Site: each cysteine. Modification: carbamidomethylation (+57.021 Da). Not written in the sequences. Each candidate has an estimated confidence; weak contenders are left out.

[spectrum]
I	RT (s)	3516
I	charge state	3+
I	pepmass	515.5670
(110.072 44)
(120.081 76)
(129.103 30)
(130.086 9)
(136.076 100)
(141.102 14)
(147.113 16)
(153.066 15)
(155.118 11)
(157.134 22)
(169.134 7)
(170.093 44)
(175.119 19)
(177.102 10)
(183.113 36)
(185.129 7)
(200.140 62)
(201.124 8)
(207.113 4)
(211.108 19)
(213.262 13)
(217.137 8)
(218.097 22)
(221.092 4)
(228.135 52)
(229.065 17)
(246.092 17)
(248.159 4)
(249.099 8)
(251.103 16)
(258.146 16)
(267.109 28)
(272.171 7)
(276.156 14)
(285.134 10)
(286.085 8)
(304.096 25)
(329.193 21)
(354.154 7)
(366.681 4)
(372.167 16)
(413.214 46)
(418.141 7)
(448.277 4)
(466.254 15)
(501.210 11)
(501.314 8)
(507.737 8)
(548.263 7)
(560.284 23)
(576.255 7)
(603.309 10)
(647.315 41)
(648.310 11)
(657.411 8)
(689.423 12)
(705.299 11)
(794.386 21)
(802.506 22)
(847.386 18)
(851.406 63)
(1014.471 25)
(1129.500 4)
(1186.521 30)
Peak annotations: 147.113 -> y1 +K, 276.156 -> y2 +E, 413.214 -> y3 +H, 207.113 -> y3++, 560.284 -> y4 +F, 647.315 -> y5 +S, 794.386 -> y6 +F, 851.406 -> y7 +G, 1014.471 -> y8 +Y, 507.737 -> y8++, 1129.500 -> y9 +D, 1186.521 -> y10 +G, 228.135 -> b2 +IN, 129.103 -> y1-H2O, 130.086 -> y1-NH3, 258.146 -> y2-H2O, 211.108 -> b2-NH3, 200.140 -> a2, 218.097 -> internal NM-CO, 221.092 -> internal YG, 246.092 -> internal NM, 249.099 -> internal HE-H2O, 267.109 -> internal HE, 285.134 -> internal FH, 304.096 -> internal MGD, 354.154 -> internal SFH-H2O, 372.167 -> internal SFH, 418.141 -> internal NMGD, 501.210 -> internal SFHE, 110.072 -> imm. H, 120.081 -> imm. F, 136.076 -> imm. Y
Interpretation: INMGDYGFSFHEK (very strong, 99%)
PTMs: none; Calculated monoisotopic mass: 1543.6766 Da; Intensity explained: 67%; Bond coverage: 11 of 12; Observed mass: 1543.679 Da; Order not shown by the fragments: I1-N2

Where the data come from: This one is from Dreissena polymorpha. Digestion of the proteins employed trypsin. The mass spectrometer was Q Exactive.